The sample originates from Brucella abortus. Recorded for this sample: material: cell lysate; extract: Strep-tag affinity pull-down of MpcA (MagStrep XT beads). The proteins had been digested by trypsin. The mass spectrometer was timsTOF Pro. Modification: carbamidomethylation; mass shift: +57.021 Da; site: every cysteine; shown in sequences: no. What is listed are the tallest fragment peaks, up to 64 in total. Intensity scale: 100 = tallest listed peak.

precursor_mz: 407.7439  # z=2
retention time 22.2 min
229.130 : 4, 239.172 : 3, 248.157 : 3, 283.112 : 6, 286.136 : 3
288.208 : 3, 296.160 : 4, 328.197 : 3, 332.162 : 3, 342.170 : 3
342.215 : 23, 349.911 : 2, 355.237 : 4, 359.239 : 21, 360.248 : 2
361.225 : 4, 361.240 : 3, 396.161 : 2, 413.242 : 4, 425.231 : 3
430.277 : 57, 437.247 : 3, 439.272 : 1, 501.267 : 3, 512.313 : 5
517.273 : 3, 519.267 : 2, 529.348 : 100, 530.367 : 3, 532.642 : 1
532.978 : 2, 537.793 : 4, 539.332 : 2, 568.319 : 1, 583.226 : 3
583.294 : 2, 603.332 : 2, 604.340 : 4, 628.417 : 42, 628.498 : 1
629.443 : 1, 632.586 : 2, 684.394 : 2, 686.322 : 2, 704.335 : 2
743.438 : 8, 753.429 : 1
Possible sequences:
1. ADVVALAR (prob. 99%)
Theoretical neutral mass: 813.4709 Da
Error: +2.9 ppm
Share of listed intensity explained: 72%
Cleavages seen: 5 of 7
Protein's organism: Brucella abortus
Observed mass: 813.473 Da
Assignments:
y3	359.239
y4	430.277
y5	529.348
y6	628.417
y7	743.438
b3	286.136
y2-NH3	229.130
y3-NH3	342.215
y5-NH3	512.313